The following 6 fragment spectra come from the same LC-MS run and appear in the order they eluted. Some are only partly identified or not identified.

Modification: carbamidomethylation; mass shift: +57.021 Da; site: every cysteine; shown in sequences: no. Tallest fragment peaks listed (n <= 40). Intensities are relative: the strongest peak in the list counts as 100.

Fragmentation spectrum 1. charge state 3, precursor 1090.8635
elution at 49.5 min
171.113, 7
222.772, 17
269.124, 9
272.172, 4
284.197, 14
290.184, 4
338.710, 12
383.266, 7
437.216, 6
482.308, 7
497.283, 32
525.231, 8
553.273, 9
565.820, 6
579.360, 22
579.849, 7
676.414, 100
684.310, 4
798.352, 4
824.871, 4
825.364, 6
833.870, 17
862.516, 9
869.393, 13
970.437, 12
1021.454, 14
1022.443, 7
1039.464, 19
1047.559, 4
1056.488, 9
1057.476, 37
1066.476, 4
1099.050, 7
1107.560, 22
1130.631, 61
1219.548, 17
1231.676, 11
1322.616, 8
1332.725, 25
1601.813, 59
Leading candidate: THTNVMNATSPPAGSN(deam)GNSVTTPGNSVPPPLPR (medium); or THTNVMNATSPPAGSNGN(deam)SVTTPGNSVPPPLPR (very low)
The peaks do not settle the modification site.
Ion assignments (first sequence): 272.172 [y2], 482.308 [y4], 579.360 [y5], 290.184 [y5²⁺], 676.414 [y6], 338.710 [y6²⁺], 862.516 [y8], 1130.631 [y11], 565.820 [y11²⁺], 1231.676 [y12], 1332.725 [y13], 1107.560 [y23²⁺], 553.273 [b5], 684.310 [b6], 798.352 [b7], 869.393 [b8], 970.437 [b9], 1057.476 [b10], 1322.616 [b13], 1099.050 [y23-NH3²⁺], 1039.464 [b10-H2O], 269.124 [internal PGN], 525.231 [internal PPAGSN(deam)]

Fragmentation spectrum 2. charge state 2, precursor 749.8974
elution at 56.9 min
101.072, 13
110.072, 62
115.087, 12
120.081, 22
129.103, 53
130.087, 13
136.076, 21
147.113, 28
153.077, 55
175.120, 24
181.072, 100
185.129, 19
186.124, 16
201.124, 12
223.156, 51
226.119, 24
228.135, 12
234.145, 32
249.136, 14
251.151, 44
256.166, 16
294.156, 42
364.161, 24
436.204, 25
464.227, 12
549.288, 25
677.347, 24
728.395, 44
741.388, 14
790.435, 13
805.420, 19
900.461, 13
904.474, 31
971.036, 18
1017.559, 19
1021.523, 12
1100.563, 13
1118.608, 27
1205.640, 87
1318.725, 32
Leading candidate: (carb)-HISTLNIQLSDSK (high)
Ion assignments: 147.113 [y1], 234.145 [y2], 436.204 [y4], 549.288 [y5], 677.347 [y6], 790.435 [y7], 904.474 [y8], 1017.559 [y9], 1118.608 [y10], 1205.640 [y11], 1318.725 [y12], 181.072 [b1], 294.156 [b2], 129.103 [y1-H2O], 130.087 [y1-NH3], 464.227 [b4-H2O], 805.420 [b7-NH3], 153.077 [a1], 741.388 [parent-NH3²⁺], 201.124 [internal IS], 228.135 [internal LN], 101.072 [imm. Q], 110.072 [imm. H]

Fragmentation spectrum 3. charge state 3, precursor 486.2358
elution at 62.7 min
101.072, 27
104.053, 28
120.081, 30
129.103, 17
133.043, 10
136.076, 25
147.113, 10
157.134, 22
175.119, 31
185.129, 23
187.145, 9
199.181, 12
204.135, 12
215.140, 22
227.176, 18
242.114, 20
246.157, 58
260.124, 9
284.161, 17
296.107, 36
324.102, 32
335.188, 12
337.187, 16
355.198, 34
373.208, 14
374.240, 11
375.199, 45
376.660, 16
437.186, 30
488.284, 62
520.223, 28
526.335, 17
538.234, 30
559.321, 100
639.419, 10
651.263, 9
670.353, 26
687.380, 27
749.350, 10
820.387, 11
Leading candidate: CYLTMTQALEAR (high)
Ion assignments: 175.119 [y1], 246.157 [y2], 375.199 [y3], 488.284 [y4], 559.321 [y5], 687.380 [y6], 324.102 [b2], 437.186 [b3], 538.234 [b4], 670.353 [y6-NH3], 335.188 [y6-H2O²⁺], 520.223 [b4-H2O], 651.263 [b5-H2O], 133.043 [a1], 296.107 [a2], 157.134 [internal AL-CO], 185.129 [internal AL], 187.145 [internal LT-CO], 215.140 [internal LT], 101.072 [imm. Q], 104.053 [imm. M], 136.076 [imm. Y]

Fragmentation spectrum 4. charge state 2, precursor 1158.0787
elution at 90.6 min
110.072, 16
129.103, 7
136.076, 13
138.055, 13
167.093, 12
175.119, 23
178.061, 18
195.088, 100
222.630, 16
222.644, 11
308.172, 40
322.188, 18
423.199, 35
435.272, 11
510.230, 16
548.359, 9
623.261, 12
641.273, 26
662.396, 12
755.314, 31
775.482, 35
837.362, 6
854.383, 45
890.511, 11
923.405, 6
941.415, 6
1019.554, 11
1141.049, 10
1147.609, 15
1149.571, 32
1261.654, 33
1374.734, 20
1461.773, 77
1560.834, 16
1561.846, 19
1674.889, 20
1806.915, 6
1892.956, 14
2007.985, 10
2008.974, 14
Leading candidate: GHLDSMNVSLNQEDLNLLFR (high)
Ion assignments: 175.119 [y1], 322.188 [y2], 435.272 [y3], 548.359 [y4], 662.396 [y5], 775.482 [y6], 890.511 [y7], 1019.554 [y8], 1147.609 [y9], 1261.654 [y10], 1374.734 [y11], 1461.773 [y12], 1560.834 [y13], 1674.889 [y14], 1892.956 [y16], 2007.985 [y17], 195.088 [b2], 308.172 [b3], 423.199 [b4], 510.230 [b5], 641.273 [b6], 755.314 [b7], 854.383 [b8], 941.415 [b9], 623.261 [b6-H2O], 837.362 [b8-NH3], 923.405 [b9-H2O], 167.093 [a2], 1149.571 [parent-NH3²⁺], 110.072 [imm. H], 1561.846 [y13 M+1], 2008.974 [y17 M+1]

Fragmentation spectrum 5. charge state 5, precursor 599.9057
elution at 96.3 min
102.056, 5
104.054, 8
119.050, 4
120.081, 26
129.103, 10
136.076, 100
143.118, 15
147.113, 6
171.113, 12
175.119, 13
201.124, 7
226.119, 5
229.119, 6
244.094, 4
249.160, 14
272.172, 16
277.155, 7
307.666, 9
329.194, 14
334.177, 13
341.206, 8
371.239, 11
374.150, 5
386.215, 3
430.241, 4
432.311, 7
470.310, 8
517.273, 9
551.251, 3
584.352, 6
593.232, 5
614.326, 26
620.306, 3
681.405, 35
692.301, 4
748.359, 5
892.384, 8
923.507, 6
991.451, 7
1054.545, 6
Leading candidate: AVYLGELPHDQDVVEYIMNQPNVVPR (fairly high)
Ion assignments: 175.119 [y1], 272.172 [y2], 371.239 [y3], 470.310 [y4], 584.352 [y5], 681.405 [y6], 341.206 [y6²⁺], 923.507 [y8], 1054.545 [y9], 171.113 [b2], 334.177 [b3], 143.118 [a2], 201.124 [internal VE-CO], 226.119 [internal QP], 229.119 [internal VE], 244.094 [internal DQ], 249.160 [internal YL-CO], 277.155 [internal YL], 374.150 [internal MNQ], 593.232 [internal PHDQD], 692.301 [internal PHDQDV], 102.056 [imm. E], 104.054 [imm. M], 136.076 [imm. Y]

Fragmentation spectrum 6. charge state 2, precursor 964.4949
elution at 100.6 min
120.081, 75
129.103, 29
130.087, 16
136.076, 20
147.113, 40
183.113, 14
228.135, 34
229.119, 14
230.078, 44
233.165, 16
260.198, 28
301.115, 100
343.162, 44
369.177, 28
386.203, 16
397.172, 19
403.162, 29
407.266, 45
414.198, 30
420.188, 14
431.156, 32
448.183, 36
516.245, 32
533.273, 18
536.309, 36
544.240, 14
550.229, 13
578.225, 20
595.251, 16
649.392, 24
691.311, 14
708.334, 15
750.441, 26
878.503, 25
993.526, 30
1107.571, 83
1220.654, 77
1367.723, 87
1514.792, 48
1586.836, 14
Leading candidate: IN(deam)NAFFLNDQTLEFLK (fairly high); or INN(deam)AFFLNDQTLEFLK (very low)
The peaks do not settle the modification site.
Ion assignments (first sequence): 147.113 [y1], 260.198 [y2], 407.266 [y3], 536.309 [y4], 649.392 [y5], 750.441 [y6], 878.503 [y7], 993.526 [y8], 1107.571 [y9], 1220.654 [y10], 1367.723 [y11], 1514.792 [y12], 229.119 [b2], 343.162 [b3], 414.198 [b4], 708.334 [b6], 129.103 [y1-H2O], 130.087 [y1-NH3], 397.172 [b4-NH3], 544.240 [b5-NH3], 691.311 [b6-NH3], 386.203 [a4], 228.135 [internal LN], 230.078 [internal N(deam)N], 301.115 [internal N(deam)NA], 448.183 [internal N(deam)NAF], 120.081 [imm. F]

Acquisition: Source species: Homo sapiens. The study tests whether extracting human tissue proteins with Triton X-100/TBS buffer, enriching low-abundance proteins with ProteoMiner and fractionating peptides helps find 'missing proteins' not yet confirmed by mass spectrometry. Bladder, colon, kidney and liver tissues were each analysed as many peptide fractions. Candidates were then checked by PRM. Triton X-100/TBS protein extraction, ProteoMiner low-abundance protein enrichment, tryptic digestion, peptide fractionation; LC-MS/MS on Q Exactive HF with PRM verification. Experimental condition: material: kidney tissue; method: LC-MS/MS, Q Exactive HF. Proteins were digested with trypsin. Note that fragmentation was by HCD.